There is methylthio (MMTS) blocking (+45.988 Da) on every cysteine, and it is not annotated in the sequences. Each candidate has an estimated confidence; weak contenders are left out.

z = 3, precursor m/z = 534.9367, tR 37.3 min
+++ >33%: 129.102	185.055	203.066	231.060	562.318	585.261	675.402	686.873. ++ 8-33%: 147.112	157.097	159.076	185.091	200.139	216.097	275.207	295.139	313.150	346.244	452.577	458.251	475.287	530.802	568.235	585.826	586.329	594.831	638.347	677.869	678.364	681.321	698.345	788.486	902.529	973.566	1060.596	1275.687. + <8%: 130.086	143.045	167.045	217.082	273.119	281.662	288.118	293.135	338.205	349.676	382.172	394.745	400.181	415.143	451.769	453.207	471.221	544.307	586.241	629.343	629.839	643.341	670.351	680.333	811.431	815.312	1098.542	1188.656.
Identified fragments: y1 +K (147.11); y2 +K (275.21); y3 +A (346.24); y4 +E (475.29); y5 +S (562.32); y5++ (281.66); y6 +L (675.40); y6++ (338.21); y7 +L (788.49); y7++ (394.75); y8 +N (902.53); y8++ (451.77); y9 +A (973.57); y10 +S (1060.60); y10++ (530.80); y11 +Q (1188.66); y11++ (594.83); y12 +S (1275.69); y12++ (638.35); y13++ +P (686.87); y13+++ (458.25); b2 +DD (231.06); b4 +PS (415.14); b8 (815.31); y1-H2O (129.10); y1-NH3 (130.09); y5-H2O (544.31); y11-H2O++ (585.83); y12-H2O++ (629.34); y12-NH3++ (629.84); y13-H2O++ (677.87); y13-NH3++ (678.36); a2 (203.07); internal-PS-CO (157.10); internal-SA (159.08); internal-PS (185.09); internal-AK (200.14); internal-SQ (216.10); internal-SE (217.08); internal-SAN (273.12); internal-SEA (288.12); internal-PSQ-H2O (295.14); internal-PSQ (313.15); internal-PSQS (400.18); internal-PSQSA (471.22); internal-PSQSAN (585.26); y11-H2O++ M+1 (586.33)
Top hit: DDPSQSANLLSEAKK
Assignment confidence: 99%
Chemical formula: C66H111N19O27; Calculated mass: 1601.7897 Da; Matched intensity: 80%; Cleavages seen: 13 of 14; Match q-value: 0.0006; Residues whose order the peaks leave open: none

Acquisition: The protease here was trypsin. Peptide fragmentation: HCD.